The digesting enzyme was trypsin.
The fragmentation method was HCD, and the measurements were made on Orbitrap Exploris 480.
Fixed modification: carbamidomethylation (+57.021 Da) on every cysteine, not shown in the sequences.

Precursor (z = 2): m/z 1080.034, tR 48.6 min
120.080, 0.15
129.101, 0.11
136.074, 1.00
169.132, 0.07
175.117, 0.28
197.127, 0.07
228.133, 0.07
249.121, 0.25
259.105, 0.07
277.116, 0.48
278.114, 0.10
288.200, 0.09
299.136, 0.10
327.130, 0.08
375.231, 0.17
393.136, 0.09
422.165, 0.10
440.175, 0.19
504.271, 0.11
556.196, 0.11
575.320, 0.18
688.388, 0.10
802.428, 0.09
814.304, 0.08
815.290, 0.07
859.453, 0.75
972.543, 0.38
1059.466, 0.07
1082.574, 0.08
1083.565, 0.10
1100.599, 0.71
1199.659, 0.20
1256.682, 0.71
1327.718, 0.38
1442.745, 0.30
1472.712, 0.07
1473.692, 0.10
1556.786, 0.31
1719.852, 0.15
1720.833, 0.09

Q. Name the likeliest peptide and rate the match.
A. EFYYNDAGVQIGNLAESIR (0.90)

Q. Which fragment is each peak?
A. y1+ (175.117), y2+ (288.200), y3+ (375.231), y4+ (504.271), y6+ (688.388), y7+ (802.428), y8+ (859.453), y9+ (972.543), y10+ (1100.599), y11+ (1199.659), y12+ (1256.682), y13+ (1327.718), y14+ (1442.745), y15+ (1556.786), y16+ (1719.852), b2+ (277.116), b3+ (440.175), y10-H2O+ (1082.574), y10-NH3+ (1083.565), b2-H2O+ (259.105), b3-H2O+ (422.165), b6-H2O+ (814.304), b6-NH3+ (815.290), a2+ (249.121), int. VQ (228.133), int. YY-CO (299.136), int. YY (327.130), int. YND (393.136), int. YYND (556.196), imm(F) (120.080), imm(Y) (136.074)